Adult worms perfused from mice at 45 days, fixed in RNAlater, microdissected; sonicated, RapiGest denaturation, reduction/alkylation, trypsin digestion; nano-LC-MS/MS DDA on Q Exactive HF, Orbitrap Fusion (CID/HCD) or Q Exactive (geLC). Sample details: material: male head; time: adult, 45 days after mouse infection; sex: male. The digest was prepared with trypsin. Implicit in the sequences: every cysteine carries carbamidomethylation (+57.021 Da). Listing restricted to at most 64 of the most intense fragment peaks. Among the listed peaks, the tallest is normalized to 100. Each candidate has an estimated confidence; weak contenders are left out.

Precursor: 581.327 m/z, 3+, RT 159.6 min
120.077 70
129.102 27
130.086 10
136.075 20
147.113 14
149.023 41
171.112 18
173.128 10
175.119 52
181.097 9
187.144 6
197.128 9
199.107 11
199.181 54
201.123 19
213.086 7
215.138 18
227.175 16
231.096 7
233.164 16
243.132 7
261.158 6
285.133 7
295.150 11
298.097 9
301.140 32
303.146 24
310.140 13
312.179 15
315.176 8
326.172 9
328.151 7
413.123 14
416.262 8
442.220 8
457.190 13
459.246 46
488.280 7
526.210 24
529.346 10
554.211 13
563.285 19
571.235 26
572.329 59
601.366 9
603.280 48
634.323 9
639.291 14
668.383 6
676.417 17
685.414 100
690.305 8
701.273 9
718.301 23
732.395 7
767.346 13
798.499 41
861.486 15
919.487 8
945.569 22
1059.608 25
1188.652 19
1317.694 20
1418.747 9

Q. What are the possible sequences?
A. ILPTEENFILLFHR
Chance of being right: 99%

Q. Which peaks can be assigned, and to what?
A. [(685.41, "y5"), (572.33, "y4"), (199.18, "a2"), (175.12, "y1"), (459.25, "y3"), (798.50, "y6"), (571.24, "internal PTEEN"), (1059.61, "y8"), (718.30, "internal PTEENF"), (945.57, "y7"), (1317.69, "y10"), (1188.65, "y9"), (171.11, "internal PT-CO"), (233.16, "internal FI-CO"), (227.18, "b2"), (312.18, "y2"), (457.19, "internal PTEE"), (310.14, "internal PTE-H2O"), (199.11, "internal PT"), (295.15, "y2-NH3"), (1418.75, "y11"), (181.10, "internal PT-H2O"), (442.22, "y3-NH3"), (231.10, "internal TE"), (328.15, "internal PTE"), (285.13, "internal FH"), (213.09, "internal TE-H2O"), (261.16, "internal FI"), (668.38, "y5-NH3")]

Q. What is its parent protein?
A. Calbindin-32, putative (A0A3Q0KMU9), residues 103 to 116.

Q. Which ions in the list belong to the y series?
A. y1, y2, y3, y4, y5, y6, y7, y8, y9, y10 and y11.

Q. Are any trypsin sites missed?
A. No missed cleavages.

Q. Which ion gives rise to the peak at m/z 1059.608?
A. The peak at m/z 1059.608 is assigned to y8, which represents the last 8 residues (NFILLFHR), charge 1+.